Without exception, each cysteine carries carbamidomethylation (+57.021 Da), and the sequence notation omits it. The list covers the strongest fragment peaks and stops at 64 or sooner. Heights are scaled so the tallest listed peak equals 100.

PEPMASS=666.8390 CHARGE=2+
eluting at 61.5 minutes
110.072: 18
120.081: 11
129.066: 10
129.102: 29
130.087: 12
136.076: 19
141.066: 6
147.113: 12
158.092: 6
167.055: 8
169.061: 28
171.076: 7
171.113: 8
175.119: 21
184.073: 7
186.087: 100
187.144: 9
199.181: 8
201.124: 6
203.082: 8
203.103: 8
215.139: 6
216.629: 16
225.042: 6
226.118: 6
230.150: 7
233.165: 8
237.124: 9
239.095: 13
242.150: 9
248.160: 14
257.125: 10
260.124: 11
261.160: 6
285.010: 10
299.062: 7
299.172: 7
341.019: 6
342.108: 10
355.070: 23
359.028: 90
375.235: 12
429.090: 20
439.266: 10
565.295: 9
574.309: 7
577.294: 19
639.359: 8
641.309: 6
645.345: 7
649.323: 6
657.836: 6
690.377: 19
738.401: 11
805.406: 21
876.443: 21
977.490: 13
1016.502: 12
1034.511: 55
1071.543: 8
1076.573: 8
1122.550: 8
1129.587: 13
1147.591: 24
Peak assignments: y1 (175.12), y3 (375.24), y5 (577.29), y6 (690.38), y7 (805.41), y8 (876.44), y9 (977.49), y10 (1034.51), y11 (1147.59), b2 (186.09), b3 (299.17), y10-H2O (1016.50), y11-H2O (1129.59), y11-H2O++ (565.30), b2-NH3 (169.06), a2 (158.09), precursor-H2O++ (657.84), internal IG (171.11), internal IS (201.12), internal QI (242.15)
Call: GQIGTADISDLSR, probability 0.99
Modifications: none | Precursor mass error: -3.5 ppm | Matched intensity: 44% | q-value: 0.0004 | Protein: stearoyl-CoA 9-desaturase (A0A0F7SQH3) | Residues: 201-213

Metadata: This sample is of Phaffia rhodozyma origin. Proteolytic enzyme: trypsin. Fragment spectra were generated by HCD and measured on Q Exactive HF-X.